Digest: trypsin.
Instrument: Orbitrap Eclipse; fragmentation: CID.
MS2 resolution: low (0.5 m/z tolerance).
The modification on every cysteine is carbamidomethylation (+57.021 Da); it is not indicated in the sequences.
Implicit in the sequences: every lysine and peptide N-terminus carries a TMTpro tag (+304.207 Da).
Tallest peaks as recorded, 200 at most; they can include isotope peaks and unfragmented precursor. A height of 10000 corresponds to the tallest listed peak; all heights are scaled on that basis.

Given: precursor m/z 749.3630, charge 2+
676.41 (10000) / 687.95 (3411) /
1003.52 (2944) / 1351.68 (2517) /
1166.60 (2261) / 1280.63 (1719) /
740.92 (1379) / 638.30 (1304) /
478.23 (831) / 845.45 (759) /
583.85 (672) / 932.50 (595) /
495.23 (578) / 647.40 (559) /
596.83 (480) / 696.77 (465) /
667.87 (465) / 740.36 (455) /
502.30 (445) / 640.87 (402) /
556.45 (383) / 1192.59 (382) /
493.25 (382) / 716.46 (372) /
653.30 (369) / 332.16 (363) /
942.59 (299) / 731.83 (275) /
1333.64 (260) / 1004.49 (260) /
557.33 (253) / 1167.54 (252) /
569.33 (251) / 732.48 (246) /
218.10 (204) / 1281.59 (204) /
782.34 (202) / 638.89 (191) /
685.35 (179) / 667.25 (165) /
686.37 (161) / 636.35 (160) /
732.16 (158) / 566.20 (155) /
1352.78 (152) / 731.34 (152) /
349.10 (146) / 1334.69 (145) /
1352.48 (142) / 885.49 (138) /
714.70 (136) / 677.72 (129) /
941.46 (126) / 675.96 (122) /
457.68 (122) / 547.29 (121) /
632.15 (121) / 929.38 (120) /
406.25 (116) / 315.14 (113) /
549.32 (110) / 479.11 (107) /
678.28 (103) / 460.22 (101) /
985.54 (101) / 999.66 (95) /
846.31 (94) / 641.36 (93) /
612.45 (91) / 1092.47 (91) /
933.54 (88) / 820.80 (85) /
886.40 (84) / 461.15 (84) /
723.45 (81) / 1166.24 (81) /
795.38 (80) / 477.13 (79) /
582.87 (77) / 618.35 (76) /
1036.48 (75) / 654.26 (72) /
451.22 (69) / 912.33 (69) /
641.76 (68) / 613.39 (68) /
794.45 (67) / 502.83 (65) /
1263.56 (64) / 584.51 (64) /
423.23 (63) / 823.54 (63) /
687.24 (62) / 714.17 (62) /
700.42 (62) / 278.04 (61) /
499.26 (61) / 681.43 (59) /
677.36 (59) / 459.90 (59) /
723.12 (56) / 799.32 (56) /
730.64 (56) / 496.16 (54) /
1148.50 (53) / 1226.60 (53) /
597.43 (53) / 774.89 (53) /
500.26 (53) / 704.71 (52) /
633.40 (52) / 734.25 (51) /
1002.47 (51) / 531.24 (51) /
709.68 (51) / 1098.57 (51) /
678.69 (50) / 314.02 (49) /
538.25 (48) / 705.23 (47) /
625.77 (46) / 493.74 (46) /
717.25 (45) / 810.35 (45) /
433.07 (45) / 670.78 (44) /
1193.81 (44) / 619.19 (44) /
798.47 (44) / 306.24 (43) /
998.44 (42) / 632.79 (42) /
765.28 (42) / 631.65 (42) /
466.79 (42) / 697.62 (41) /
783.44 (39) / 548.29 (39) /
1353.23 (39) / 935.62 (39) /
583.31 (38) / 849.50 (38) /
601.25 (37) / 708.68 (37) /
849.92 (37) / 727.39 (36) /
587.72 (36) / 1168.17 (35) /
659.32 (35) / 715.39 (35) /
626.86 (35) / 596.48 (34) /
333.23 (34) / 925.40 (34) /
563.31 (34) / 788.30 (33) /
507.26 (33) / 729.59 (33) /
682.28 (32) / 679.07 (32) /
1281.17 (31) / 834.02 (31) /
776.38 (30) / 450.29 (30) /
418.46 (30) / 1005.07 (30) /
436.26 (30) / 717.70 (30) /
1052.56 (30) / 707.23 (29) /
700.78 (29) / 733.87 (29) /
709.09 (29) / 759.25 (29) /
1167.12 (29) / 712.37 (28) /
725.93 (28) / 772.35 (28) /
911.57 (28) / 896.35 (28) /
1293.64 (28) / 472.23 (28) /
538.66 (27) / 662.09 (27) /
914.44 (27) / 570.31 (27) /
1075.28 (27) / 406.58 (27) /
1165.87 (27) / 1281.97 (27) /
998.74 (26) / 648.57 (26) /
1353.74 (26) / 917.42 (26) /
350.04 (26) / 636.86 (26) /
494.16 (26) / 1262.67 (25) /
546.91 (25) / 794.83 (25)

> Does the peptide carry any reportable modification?
None.

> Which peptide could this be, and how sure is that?
TYFESAYNAQ, secure, 99%

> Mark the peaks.
218.10: y2; 332.16: y3; 495.23: y4; 653.30: y6; 782.34: y7; 569.33: b2; 716.46: b3; 845.45: b4; 932.50: b5; 1003.52: b6; 1166.60: b7; 1280.63: b8; 1351.68: b9; 478.23: y4-NH3; 1333.64: b9-H2O; 740.36: parent-H2O++; 479.11: y4-NH3 13C; 496.16: y4 13C; 570.31: b2 13C; 654.26: y6 13C; 783.44: y7 13C; 846.31: b4 13C; 933.54: b5 13C; 1004.49: b6 13C

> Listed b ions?
b2, b3, b4, b5, b6, b7, b8 and b9.